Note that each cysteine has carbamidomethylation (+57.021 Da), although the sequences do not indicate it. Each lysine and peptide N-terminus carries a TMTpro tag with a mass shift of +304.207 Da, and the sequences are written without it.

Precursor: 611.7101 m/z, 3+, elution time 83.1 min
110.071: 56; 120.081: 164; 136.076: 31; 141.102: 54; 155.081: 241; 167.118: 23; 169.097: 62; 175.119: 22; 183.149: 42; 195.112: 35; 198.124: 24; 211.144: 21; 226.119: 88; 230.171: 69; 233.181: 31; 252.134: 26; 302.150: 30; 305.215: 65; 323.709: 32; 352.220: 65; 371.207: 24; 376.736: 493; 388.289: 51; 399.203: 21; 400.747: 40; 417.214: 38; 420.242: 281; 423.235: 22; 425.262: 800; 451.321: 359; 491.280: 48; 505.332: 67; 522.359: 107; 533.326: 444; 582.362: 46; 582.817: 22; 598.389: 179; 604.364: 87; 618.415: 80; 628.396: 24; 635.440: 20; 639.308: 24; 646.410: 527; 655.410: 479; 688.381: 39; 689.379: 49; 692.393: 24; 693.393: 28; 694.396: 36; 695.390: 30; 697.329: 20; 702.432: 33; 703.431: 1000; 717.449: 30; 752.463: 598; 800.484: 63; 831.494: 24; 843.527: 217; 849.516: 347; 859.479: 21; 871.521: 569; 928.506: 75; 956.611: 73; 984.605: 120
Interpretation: DLIGPALPPGFK 99%
Modifications: only the fixed ones
Molecular formula: C75[13C]14H143N15[15N]4O21
Calculated mass: 1832.1057 Da
Precursor mass error: +1.5 ppm
Share of listed intensity explained: 86%
Bonds covered: 11 of 11
Protein match: GPALPP motifs-containing protein 1 (GPALPP1, Q8IXQ4)
Measured neutral mass: 1832.108 Da
Residues whose order the peaks leave open: none
Assignments:
110.071: 56 ?; 120.081: 164 F immonium; 136.076: 31 ?; 141.102: 54 internal PA-28; 155.081: 241 internal GP; 167.118: 23 internal PP-28; 169.097: 62 internal PA; 175.119: 22 ?; 183.149: 42 internal LP-28; 195.112: 35 internal PP; 198.124: 24 ?; 211.144: 21 internal LP; 226.119: 88 internal GPA; 230.171: 69 ?; 233.181: 31 ?; 252.134: 26 internal PPG; 302.150: 30 internal PGF; 305.215: 65 cleaved tag; 323.709: 32 ?; 352.220: 65 ?; 371.207: 24 ?; 376.736: 493 y4^2+; 388.289: 51 ?; 399.203: 21 internal PPGF; 400.747: 40 ?; 417.214: 38 ?; 420.242: 281 b1; 423.235: 22 ?; 425.262: 800 y5^2+; 451.321: 359 y1; 491.280: 48 ?; 505.332: 67 a2; 522.359: 107 ?; 533.326: 444 b2; 582.362: 46 ?; 582.817: 22 ?; 598.389: 179 y2; 604.364: 87 ?; 618.415: 80 a3; 628.396: 24 b3-18; 635.440: 20 ?; 639.308: 24 ?; 646.410: 527 b3; 655.410: 479 y3; 688.381: 39 ?; 689.379: 49 ?; 692.393: 24 ?; 693.393: 28 ?; 694.396: 36 ?; 695.390: 30 ?; 697.329: 20 ?; 702.432: 33 ?; 703.431: 1000 b4; 717.449: 30 ?; 752.463: 598 y4; 800.484: 63 b5; 831.494: 24 ?; 843.527: 217 a6; 849.516: 347 y5; 859.479: 21 ?; 871.521: 569 b6; 928.506: 75 ?; 956.611: 73 a7; 984.605: 120 b7

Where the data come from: The specimen is from Homo sapiens. Experimental condition: material: cells. Cleavage enzyme: trypsin. The method of fragmentation was HCD.